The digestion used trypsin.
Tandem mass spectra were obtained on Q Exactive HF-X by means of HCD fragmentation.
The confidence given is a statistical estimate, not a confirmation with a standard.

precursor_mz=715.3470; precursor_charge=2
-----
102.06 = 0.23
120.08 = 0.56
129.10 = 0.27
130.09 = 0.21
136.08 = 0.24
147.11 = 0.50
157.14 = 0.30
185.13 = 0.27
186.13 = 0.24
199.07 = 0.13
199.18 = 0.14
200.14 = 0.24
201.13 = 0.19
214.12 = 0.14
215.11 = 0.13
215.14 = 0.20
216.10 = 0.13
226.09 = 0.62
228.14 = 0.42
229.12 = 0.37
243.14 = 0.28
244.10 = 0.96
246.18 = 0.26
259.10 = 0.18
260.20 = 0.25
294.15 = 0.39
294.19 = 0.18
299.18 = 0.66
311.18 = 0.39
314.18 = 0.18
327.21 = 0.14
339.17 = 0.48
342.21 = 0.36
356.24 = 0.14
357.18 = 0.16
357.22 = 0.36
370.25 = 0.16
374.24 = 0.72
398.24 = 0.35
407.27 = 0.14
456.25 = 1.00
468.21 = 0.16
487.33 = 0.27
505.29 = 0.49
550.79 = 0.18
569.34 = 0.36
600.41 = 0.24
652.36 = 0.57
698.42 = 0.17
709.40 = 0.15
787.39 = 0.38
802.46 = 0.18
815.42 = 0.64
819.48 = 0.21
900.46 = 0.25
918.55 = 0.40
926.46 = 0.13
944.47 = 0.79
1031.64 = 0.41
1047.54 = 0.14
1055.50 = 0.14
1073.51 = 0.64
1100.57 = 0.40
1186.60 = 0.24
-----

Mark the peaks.
y1 +K (147.11), y2 +V (246.18), y3 +Q (374.24), y4 +M (505.29), y5 +F (652.36), y6 +Y (815.42), y7 +E (944.47), y8 +E (1073.51), y9 +L (1186.60), b2 +EN (244.10), b3 +L (357.18), y1-H2O (129.10), y1-NH3 (130.09), y3-H2O (356.24), y3-NH3 (357.22), y7-H2O (926.46), y8-H2O (1055.50), b2-H2O (226.09), b3-H2O (339.17), b4-H2O (468.21), a1 (102.06), a2 (216.10), NL-CO internal (200.14), LE-CO internal (215.14), NL internal (228.14), LE internal (243.14), EE internal (259.10), Imm-F (120.08), Imm-Y (136.08)

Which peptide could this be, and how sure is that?
ENLEEYFMQVK, confident, 99%

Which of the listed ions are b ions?
b2 and b3.

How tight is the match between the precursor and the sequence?
That is an error of +13.9 ppm, since the calculated m/z is 715.3370.